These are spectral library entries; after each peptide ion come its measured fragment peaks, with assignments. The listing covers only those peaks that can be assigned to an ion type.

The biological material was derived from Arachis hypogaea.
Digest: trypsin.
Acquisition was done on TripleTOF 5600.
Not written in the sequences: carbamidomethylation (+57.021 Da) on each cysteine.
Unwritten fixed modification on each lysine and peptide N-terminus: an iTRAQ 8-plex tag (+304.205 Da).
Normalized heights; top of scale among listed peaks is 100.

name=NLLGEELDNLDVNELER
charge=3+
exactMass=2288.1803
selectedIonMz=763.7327
	(158.094 37) y1-NH3
	(175.121 74) y1
	(305.212 42) tag ion
	(419.255 100) b1
	(532.339 85) b2
	(617.438 29) a3
	(660.320 29) y5
	(702.459 52) b4
	(759.400 61) y6
	(831.503 31) b5
	(874.427 87) y7
	(960.539 51) b6
	(1101.559 26) y9
//
Match probability: 99%

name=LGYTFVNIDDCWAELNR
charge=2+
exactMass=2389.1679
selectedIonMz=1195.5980
	(175.120 19) y1
	(305.214 21) tag ion
	(390.303 23) a1
	(402.247 16) y3
	(418.295 100) b1
	(475.319 49) b2
	(610.376 19) a3
	(721.405 19) b4-H2O
	(886.506 19) b5
	(948.440 25) y7
	(957.570 13) a6
	(985.558 27) b6
	(1063.455 19) y8
	(1099.594 18) b7
	(1186.573 30) p-H2O++
	(1187.090 24) p-NH3++
	(1327.718 14) b9
	(1405.626 29) y11
//
Match probability: 99%

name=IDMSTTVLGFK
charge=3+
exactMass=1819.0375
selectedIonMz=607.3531
	(104.054 7) Imm-M
	(305.214 17) tag ion
	(390.308 6) a1
	(418.296 34) b1
	(451.317 59) y1
	(533.324 100) b2
	(598.386 24) y2
	(636.365 6) a3
	(655.409 64) y3
	(664.364 52) b3
	(733.387 10) b4-H2O
	(751.397 21) b4
	(768.492 25) y4
	(834.437 14) b5-H2O
	(852.451 8) b5
	(935.482 55) b6-H2O
	(953.501 15) b6
	(1034.558 6) b7-H2O
	(1052.562 8) b7
//
Match probability: 99%

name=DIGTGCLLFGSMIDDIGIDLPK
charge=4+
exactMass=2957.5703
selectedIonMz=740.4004
	(420.243 100) b1
	(451.317 100) y1
	(533.315 56) b2
	(548.364 26) y2
	(590.346 36) b3
	(691.405 30) b4
	(748.404 21) b5
	(776.482 26) y4
	(908.442 33) b6
	(1021.529 40) b7
	(1134.615 21) b8
//
Match probability: 99%